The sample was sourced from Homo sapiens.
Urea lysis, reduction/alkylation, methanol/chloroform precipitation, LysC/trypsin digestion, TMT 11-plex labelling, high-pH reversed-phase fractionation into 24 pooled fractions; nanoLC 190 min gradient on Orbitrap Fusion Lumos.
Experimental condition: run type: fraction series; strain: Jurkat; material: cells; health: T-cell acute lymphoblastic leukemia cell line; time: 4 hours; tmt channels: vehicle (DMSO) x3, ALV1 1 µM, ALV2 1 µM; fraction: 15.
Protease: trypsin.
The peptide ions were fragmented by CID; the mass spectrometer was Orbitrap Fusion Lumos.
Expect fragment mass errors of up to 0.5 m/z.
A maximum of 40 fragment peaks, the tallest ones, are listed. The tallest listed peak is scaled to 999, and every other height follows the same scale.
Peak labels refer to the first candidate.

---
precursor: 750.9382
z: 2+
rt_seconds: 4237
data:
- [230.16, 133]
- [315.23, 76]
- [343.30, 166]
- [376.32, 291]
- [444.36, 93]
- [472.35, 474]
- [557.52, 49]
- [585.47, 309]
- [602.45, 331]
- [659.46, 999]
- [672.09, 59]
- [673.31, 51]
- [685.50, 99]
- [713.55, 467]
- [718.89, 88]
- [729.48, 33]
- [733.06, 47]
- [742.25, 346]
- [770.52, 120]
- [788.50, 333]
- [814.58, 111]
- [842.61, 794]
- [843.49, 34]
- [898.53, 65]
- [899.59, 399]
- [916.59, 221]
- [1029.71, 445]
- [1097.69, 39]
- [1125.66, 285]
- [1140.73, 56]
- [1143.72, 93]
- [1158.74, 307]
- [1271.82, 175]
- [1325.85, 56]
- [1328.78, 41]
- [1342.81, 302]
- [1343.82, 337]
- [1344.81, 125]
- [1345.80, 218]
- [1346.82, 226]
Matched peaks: y4 = 659.46, b5 = 842.61, b2 = 472.35, b4 = 713.55, y7 = 1029.71, b6 = 899.59, p-H2O^2 = 742.25, y5 = 788.50, y3 = 602.45, b3 = 585.47, y8 = 1158.74, y1 = 376.32, b8 = 1125.66, y6 = 916.59, b1 = 343.30, y5-H2O = 770.52, a5 = 814.58, a4 = 685.50, a2 = 444.36, a1 = 315.23, y6-H2O = 898.53, y8-H2O = 1140.73, a3 = 557.52, a8 = 1097.69, b5 M+1 = 843.49
Assignment: [TMT6plex]-LELQEGPEK[TMT6plex] [99%]
Chemical formula: C61[13C]8H115N13[15N]2O21; Precursor mass error: +1.2 ppm; Matched intensity: 78%; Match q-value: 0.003; Measured neutral mass: 1499.862 Da; Order not shown by the fragments: P7-E8